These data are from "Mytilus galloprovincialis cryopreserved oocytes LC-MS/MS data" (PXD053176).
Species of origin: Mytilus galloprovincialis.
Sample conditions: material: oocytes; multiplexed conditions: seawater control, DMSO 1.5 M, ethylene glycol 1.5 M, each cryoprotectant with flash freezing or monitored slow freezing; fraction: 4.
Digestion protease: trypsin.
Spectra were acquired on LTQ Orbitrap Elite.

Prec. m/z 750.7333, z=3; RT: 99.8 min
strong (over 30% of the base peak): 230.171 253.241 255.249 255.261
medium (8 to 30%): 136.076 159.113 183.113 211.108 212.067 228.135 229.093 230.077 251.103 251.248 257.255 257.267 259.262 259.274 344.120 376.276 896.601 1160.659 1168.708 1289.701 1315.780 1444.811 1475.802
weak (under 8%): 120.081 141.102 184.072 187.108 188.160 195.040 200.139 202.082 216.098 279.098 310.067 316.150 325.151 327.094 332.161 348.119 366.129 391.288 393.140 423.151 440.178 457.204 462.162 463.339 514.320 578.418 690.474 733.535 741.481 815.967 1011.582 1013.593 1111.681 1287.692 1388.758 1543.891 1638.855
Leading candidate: LNNDYSVEFGSQYK[+229.1629]K[+229.1629] (confidence 99%)
PTMs: a TMT 6/10/11-plex tag on K14 and a TMT 6/10/11-plex tag on K15 | Calculated mass: 2249.1734 Da | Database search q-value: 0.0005 | Precursor neutral mass: 2249.178 Da | Residues whose order the peaks leave open: L1-N2, N3-D4, S11-Q12
Peak identities: 120.081: imm(F), 136.076: imm(Y), 200.139: a_2, 211.108: b_2-NH3, 228.135: b_2, 230.171: whole tag, 316.150: SVE internal, 325.151: b_3-NH3, 344.120: NND internal, 348.119: DYS-H2O internal, 366.129: DYS internal, 376.276: y_1, 393.140: NDY internal, 440.178: b_4-NH3, 457.204: b_4, 733.535: y_2, 815.967: y_10^2, 896.601: y_3, 1111.681: y_5, 1168.708: y_6, 1315.780: y_7, 1444.811: y_8, 1543.891: y_9